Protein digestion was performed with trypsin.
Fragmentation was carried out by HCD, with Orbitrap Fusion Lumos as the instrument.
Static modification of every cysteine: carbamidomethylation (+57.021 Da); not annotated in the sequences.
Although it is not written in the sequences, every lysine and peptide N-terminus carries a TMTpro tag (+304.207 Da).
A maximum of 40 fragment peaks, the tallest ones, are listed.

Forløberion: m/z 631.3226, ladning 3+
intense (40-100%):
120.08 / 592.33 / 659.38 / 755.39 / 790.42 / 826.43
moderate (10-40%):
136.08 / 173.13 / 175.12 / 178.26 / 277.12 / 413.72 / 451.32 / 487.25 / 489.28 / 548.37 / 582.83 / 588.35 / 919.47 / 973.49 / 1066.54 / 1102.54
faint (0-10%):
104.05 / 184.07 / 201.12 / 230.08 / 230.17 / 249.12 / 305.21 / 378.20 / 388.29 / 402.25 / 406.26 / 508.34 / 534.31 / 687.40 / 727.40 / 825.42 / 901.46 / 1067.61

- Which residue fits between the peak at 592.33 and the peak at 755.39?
  Observed difference: 163.06. Matching residue: tyrosine (Y). Residue mass: 163.06.

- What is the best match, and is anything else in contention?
  TADYAFEMAVSNIR, very high

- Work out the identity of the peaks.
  [(104.05, "M immonium"), (120.08, "F immonium"), (136.08, "Y immonium"), (175.12, "y1"), (249.12, "int(FE-28)"), (277.12, "int(FE)"), (305.21, "cleaved tag"), (402.25, "y3"), (406.26, "b1"), (489.28, "y4"), (588.35, "y5"), (592.33, "b3"), (659.38, "y6"), (727.40, "a4"), (755.39, "b4"), (790.42, "y7"), (826.43, "b5"), (901.46, "y8-18"), (919.47, "y8"), (973.49, "b6"), (1066.54, "y9"), (1102.54, "b7")]

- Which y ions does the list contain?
  y1, y3, y4, y5, y6, y7, y8 and y9.

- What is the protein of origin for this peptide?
  Hydroxyacid-oxoacid transhydrogenase, mitochondrial (Adhfe1, Q8R0N6), residues 40 to 53.

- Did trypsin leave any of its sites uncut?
  No missed sites.

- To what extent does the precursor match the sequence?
  The deviation from the calculated m/z of 631.3230 is -0.6 ppm.